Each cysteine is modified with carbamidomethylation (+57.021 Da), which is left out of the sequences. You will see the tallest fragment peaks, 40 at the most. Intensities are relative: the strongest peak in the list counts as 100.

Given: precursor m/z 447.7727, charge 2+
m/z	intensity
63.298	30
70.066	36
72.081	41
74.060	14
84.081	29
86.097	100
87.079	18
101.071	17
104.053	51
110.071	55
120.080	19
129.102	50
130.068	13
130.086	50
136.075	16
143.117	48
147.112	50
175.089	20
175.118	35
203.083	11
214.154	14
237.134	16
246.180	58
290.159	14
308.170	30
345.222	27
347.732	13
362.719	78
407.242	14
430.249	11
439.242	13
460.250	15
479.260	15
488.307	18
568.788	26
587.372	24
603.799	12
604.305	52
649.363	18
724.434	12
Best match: GIHVLEVK
ID confidence: confident, 99%
Modified residues: none | Monoisotopic mass: 893.5335 Da | Bond coverage: 5 of 7 | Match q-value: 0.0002
Explained peaks:
- V immonium, 72.081
- K-NH3 immonium, 84.081
- L/I immonium, 86.097
- H immonium, 110.071
- y1-H2O, 129.102
- y1-NH3, 130.086
- a2, 143.117
- y1, 147.112
- HV internal, 237.134
- y2, 246.180
- b3-H2O, 290.159
- b3, 308.170
- y6^2+, 362.719
- b4, 407.242
- HVLE internal, 479.260
- y4, 488.307
- y5, 587.372
- b6, 649.363
- y6, 724.434

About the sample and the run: Digestion of the proteins employed trypsin. Instrument = Q Exactive; fragmentation = HCD.